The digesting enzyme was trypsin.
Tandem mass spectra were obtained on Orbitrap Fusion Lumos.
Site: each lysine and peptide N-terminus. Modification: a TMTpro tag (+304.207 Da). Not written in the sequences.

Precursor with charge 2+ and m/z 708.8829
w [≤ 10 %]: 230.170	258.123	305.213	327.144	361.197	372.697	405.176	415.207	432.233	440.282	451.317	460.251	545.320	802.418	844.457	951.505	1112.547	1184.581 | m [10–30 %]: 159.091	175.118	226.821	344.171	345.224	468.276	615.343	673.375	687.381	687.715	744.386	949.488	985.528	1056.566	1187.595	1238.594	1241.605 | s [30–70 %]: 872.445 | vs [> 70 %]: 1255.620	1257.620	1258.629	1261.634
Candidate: YFEQLAWR
Probability correct: 99%
Molecular formula: C62[13C]7H98N14[15N]2O16; Calculated mass: 1415.7522 Da; Precursor mass error: -0.7 ppm; Explained intensity: 35%; Bond coverage: 7 of 7; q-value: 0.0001; Observed mass: 1415.751 Da
Ions assigned: imm W (159.091); y1+ (175.118); intact tag (305.213); y2-NH3+ (344.171); y2+ (361.197); int FEQ (405.176); y3-NH3+ (415.207); y3+ (432.233); a1+ (440.282); b1+ (468.276); y4+ (545.320); b2+ (615.343); y5+ (673.375); b3+ (744.386); y6+ (802.418); b4+ (872.445); y7+ (949.488); b5+ (985.528); b6+ (1056.566)